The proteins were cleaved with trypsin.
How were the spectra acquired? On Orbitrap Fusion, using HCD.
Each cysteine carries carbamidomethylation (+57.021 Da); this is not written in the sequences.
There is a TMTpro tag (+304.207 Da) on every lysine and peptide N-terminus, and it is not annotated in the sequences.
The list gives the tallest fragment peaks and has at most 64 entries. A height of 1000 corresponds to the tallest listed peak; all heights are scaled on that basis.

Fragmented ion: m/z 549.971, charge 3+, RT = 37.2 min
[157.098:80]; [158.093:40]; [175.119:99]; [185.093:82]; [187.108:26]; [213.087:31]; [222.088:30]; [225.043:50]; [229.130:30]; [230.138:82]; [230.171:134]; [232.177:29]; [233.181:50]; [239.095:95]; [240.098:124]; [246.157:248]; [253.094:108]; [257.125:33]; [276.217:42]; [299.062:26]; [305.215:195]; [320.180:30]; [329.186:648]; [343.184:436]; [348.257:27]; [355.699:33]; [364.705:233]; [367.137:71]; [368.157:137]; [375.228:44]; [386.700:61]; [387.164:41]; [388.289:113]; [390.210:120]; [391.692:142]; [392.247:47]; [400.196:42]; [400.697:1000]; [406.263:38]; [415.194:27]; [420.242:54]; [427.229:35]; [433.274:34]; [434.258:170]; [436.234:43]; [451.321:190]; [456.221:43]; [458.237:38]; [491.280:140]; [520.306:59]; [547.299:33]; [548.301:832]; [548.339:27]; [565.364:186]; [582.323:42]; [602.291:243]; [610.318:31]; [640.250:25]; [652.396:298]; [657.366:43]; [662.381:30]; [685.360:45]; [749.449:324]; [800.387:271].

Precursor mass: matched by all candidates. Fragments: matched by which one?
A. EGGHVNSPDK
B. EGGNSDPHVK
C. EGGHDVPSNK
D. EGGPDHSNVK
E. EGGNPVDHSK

C, i.e. EGGHDVPSNK. In terms of matched b and y ions, the counts are 6 for A, 4 for B, 12 for C, 4 for D and 4 for E.

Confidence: near certain
Peak identities: internal PS-CO 157.10, internal PS 185.09, internal HD 253.09, tag ion 305.22, b4^2+ 343.18, internal GGHD 367.14, y4^2+ 375.23, b5-H2O^2+ 391.69, b5^2+ 400.70, a1 406.26, b1 434.26, y1 451.32, b2 491.28, a3 520.31, b3 548.30, y2-NH3 548.34, y2 565.36, y3 652.40, a4 657.37, b4 685.36, y4 749.45, b5 800.39